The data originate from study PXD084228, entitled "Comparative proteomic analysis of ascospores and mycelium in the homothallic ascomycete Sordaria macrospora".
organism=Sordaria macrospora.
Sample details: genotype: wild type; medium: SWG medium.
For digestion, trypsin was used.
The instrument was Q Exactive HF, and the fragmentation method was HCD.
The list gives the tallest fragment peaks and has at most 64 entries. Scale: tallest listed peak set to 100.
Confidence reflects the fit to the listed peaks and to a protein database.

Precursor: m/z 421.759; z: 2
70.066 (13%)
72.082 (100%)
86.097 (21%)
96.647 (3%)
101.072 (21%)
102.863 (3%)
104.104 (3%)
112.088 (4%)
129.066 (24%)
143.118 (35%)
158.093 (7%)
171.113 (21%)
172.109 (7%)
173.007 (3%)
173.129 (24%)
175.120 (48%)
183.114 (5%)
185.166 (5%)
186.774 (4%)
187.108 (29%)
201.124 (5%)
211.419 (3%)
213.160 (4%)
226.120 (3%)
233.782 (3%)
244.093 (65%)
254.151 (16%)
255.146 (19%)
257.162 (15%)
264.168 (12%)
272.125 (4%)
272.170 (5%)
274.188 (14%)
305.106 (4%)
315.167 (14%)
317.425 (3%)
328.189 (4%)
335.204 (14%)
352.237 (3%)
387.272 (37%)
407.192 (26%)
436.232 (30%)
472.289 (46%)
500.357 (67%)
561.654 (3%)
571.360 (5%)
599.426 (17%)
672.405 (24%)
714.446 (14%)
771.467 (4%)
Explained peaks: 175.12 (y1 +R), 274.19 (y2 +V), 387.27 (y3 +L), 500.36 (y4 +L), 599.43 (y5 +V), 714.45 (y6 +D), 771.47 (y7 +G), 129.07 (b2 +AG), 244.09 (b3 +D), 158.09 (y1-NH3), 257.16 (y2-NH3), 101.07 (a2), 185.17 (internal VL-CO), 213.16 (internal VL), 272.13 (internal GDV), 328.19 (internal DVL), 72.08 (imm(V)), 86.10 (imm(L/I)), 112.09 (imm(R-NH3))
Rank 1: AGDVLLVR (confidence 99%)
Calculated monoisotopic mass: 841.5022 Da; Intensity explained: 55%; Backbone bonds with an ion: 7 of 7; From protein: Cyclase (SMACR_03917, A0A8S9A343); Residues: 213-220; Species: Sordaria macrospora; Measured neutral mass: 841.503 Da; Residues whose order the peaks leave open: none